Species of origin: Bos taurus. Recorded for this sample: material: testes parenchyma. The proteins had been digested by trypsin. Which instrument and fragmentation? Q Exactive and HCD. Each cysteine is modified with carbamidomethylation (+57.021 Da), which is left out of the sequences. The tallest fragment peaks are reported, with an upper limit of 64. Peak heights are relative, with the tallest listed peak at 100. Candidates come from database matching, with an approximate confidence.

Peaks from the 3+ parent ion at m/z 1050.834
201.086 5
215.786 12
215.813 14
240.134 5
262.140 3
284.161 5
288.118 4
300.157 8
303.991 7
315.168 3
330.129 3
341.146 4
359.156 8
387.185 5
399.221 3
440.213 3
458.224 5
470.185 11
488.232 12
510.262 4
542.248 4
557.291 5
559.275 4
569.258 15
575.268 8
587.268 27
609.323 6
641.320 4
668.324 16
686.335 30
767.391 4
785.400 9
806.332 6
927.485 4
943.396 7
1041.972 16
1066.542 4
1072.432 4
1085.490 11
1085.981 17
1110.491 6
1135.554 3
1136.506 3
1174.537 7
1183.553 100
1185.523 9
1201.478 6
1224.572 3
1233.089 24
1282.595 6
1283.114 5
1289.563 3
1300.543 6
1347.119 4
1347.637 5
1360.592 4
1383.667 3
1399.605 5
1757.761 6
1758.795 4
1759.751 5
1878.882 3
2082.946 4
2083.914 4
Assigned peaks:
262.140,y2 +DK
488.232,y4 +PE
575.268,y5 +S
806.332,y7 +CA
943.396,y8 +H
1072.432,y9 +E
1201.478,y10 +E
1300.543,y11 +V
1399.605,y12 +V
1757.761,y15 +TQE
2082.946,y18 +PEV
1041.972,y18^2+
1085.490,y19^2+ +S
1183.553,y21^2+ +PV
1233.089,y22^2+ +V
1282.595,y23^2+ +V
1347.119,y24^2+ +E
387.185,b4
458.224,b5 +A
587.268,b6 +E
686.335,b7 +V
785.400,b8 +V
1174.537,y21-H2O^2+
1224.572,y22-NH3^2+
240.134,b3-H2O
440.213,b5-H2O
569.258,b6-H2O
668.324,b7-H2O
767.391,b8-H2O
559.275,a6
201.086,int. AE
284.161,int. PVS
288.118,int. SAE
300.157,int. AEV
330.129,int. EAE
341.146,int. TQE-H2O
359.156,int. TQE
399.221,int. AEVV
609.323,int. PVSPEV
Peptide call: VSAEAEVVPVSPEVTQEVVEEHCASPEDK 99%
Mods: only the fixed ones; Elemental formula: C133H212N34O52S; Monoisotopic mass: 3149.4711 Da; Matched intensity: 74%; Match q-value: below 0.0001; From protein: Microtubule associated protein 1B (MAP1B, A0A3Q1MTY6); Protein positions: 1282-1310; Taxon: Bos taurus; Measured neutral mass: 3149.480 Da